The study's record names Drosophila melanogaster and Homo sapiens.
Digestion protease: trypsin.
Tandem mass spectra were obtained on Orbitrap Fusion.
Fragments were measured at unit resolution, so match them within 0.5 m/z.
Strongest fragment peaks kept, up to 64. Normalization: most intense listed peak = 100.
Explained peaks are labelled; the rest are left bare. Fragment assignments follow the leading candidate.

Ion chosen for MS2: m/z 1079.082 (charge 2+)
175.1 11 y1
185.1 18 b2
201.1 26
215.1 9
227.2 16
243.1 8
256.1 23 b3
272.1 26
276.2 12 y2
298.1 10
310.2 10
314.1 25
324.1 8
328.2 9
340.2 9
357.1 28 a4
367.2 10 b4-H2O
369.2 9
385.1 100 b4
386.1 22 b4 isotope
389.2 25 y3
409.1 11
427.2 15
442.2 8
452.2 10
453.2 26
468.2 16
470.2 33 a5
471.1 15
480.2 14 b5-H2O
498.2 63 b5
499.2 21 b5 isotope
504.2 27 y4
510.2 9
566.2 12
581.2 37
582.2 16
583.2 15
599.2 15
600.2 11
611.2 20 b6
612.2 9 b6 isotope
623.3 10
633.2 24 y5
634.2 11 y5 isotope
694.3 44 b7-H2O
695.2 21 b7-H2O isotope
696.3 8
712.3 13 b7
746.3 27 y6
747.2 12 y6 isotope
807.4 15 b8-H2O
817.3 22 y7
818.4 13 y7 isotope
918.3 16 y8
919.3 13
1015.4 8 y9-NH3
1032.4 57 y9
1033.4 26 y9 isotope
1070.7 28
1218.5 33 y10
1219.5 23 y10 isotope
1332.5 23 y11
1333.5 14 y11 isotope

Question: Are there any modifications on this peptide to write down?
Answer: Nope.

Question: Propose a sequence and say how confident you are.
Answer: LAAEILTLNWNTALEDLTR (very strong)